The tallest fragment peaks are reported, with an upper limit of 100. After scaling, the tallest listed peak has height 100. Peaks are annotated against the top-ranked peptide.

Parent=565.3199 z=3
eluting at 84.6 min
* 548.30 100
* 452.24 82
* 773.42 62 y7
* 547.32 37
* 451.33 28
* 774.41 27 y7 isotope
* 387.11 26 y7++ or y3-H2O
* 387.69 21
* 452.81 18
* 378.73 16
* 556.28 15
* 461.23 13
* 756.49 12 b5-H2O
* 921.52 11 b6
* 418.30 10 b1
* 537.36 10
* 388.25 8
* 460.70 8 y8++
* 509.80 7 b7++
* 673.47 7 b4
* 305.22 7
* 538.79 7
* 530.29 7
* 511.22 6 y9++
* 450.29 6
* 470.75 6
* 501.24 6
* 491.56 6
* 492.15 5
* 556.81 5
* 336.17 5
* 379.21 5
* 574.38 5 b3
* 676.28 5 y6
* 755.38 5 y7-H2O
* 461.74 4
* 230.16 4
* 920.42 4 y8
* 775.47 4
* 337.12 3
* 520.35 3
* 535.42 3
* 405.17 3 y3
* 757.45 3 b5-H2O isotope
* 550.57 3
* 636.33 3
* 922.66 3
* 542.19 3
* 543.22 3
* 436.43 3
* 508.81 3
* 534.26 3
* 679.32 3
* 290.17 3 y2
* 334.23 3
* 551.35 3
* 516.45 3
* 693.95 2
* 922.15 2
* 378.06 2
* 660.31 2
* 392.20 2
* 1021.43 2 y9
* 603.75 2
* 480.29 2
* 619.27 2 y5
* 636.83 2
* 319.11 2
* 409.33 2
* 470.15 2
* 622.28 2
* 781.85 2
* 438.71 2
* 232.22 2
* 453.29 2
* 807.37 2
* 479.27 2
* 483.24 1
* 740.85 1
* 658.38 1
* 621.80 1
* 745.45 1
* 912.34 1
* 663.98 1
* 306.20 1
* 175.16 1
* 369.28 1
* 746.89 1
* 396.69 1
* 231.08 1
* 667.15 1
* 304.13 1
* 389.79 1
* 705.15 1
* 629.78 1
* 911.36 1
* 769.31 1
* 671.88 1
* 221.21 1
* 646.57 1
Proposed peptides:
1) [TMTpro]-IGVVTFPGTLDDR 99%
Modified residues: a TMTpro tag on the N-terminus | Formula: C70[13C]7H125N17[15N]2O23 | Explained intensity: 28% | Bond coverage: 9 of 12 | From protein: Phosphoribosylformylglycinamidine synthase subunit PurQ (purQ, A0A291QBR7) | Species: Streptomyces formicae | Order not shown by the fragments: G2-V3, T9-L10, D12-R13

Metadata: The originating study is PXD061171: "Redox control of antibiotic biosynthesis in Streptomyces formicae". Biological source: Streptomyces formicae. Conditions of this sample: material: whole-cell biomass; medium: SFM agar; time: 5 days growth. The proteins underwent trypsin digestion. Setup: Orbitrap Eclipse, CID. Fragment m/z values are accurate only to about 0.5.